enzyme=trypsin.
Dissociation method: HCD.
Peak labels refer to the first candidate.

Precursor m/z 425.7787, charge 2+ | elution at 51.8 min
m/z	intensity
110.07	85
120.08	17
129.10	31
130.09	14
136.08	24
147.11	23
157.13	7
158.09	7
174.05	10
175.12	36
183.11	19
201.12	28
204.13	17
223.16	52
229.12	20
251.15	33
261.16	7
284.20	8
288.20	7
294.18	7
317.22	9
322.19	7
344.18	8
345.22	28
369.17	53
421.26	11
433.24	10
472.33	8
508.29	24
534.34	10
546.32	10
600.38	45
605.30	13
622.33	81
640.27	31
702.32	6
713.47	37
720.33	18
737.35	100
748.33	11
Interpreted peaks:
- y1 +K, 147.11
- y2 +G, 204.13
- y3 +L, 317.22
- b2 +HI, 251.15
- b3 +A, 322.19
- b4 +V, 421.26
- b5 +I, 534.34
- y1-H2O, 129.10
- y1-NH3, 130.09
- a2, 223.16
- int(IAV), 284.20
- immonium H, 110.07
Best match: HIAVILGK
Confidence in the match: 99%
Monoisotopic mass: 849.5436 Da
Mass error: -0.9 ppm
Termini: one end was not made by the enzyme
Residues whose order the peaks leave open: H1-I2